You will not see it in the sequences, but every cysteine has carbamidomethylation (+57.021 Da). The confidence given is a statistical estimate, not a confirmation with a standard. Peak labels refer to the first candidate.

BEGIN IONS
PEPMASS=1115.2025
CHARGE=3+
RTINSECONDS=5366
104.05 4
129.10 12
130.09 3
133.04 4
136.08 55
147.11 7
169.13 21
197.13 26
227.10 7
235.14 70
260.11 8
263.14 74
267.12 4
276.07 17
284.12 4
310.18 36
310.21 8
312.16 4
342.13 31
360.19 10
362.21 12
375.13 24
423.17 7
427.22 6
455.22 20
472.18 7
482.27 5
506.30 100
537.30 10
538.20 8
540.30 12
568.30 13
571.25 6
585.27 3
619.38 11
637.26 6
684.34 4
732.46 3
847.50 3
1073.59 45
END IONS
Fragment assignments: 147.11 -> y1 +K; 310.18 -> y2 +Y; 506.30 -> y4 +PV; 619.38 -> y5 +L; 732.46 -> y6 +L; 847.50 -> y7 +D; 1073.59 -> y9 +PE; 537.30 -> y9^2; 263.14 -> b2 +VY; 362.21 -> b3 +V; 637.26 -> b5 +CD; 129.10 -> y1-18; 130.09 -> y1-17; 235.14 -> a2; 169.13 -> internal-PV-28; 197.13 -> internal-PV; 227.10 -> internal-PE; 260.11 -> internal-VC; 276.07 -> internal-CD; 310.21 -> internal-PVL; 312.16 -> internal-DPV; 342.13 -> internal-PED; 360.19 -> internal-YVP; 375.13 -> internal-VCD; 423.17 -> internal-YVC; 455.22 -> internal-PEDL; 472.18 -> internal-VCDP; 538.20 -> internal-YVCD; 568.30 -> internal-PEDLL; 104.05 -> Imm-M; 133.04 -> Imm-C(cam); 136.08 -> Imm-Y
First choice: VYVCDPVLGDKWDGEGSMYVPEDLLPVYK
Confidence: good, 90%
Mods: only the fixed ones; Theoretical neutral mass: 3342.5829 Da; Mass error: +0.8 ppm; Share of listed intensity explained: 94%; From protein: Pyridoxal kinase (PDXK, O00764); Position in protein: 109-137

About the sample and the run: The analysed material came from Homo sapiens. Recorded for this sample: material: primary macrophages; treatment: influenza A virus infection (H3N2 Udorn); time: 6 h; extract: phosphopeptide enrichment (iron affinity); method: Q Exactive positive DDA top10 HCD, 110 min gradient. MS2 fragmentation method: HCD.